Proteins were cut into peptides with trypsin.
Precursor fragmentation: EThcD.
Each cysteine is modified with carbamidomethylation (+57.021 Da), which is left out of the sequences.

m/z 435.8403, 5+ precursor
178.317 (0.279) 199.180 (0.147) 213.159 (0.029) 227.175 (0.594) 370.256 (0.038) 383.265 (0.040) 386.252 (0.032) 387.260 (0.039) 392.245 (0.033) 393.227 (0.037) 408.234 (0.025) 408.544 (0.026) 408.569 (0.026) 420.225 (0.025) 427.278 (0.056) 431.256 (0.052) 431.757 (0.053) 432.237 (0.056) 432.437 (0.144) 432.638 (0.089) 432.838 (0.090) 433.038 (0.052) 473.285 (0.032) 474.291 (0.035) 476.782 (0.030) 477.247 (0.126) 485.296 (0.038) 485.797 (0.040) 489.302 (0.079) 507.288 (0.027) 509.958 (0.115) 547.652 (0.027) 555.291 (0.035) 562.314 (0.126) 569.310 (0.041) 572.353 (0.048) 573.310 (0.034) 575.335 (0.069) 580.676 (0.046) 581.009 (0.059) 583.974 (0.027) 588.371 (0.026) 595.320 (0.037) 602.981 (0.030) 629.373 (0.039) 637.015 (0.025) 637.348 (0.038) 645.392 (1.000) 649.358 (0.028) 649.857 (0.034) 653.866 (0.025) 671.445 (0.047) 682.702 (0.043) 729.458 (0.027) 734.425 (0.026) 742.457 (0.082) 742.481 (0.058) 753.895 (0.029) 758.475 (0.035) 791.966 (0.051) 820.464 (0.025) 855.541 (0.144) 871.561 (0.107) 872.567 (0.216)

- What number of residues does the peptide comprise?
  The peptide is 20 residues long.

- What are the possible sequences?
  1. RPVGDKLSVNGVNIMPDVHK, highly likely

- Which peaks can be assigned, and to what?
  370.26 (c3+), 392.25 (c7++), 393.23 (b4-NH3+), 408.23 (b12+++), 408.54 (y11+++), 408.57 (b12+++ isotope), 420.23 (y7++), 427.28 (c4+), 432.24 (p-H2O^5), 432.44 (p-NH3^5), 432.64 (p-NH3^5 isotope), 432.84 (p-NH3^5 2nd isotope), 433.04 (p-NH3^5 3rd isotope), 476.78 (b9++), 477.25 (y8++), 485.30 (c9++), 485.80 (c9++ isotope), 555.29 (y10++), 562.31 (b11++), 583.97 (z16+++), 595.32 (y5+), 602.98 (z17+++), 637.02 (c18+++), 637.35 (c18+++ isotope), 682.70 (c19+++), 753.90 (z14++)

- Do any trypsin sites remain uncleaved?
  The number of missed sites is 1: after K6.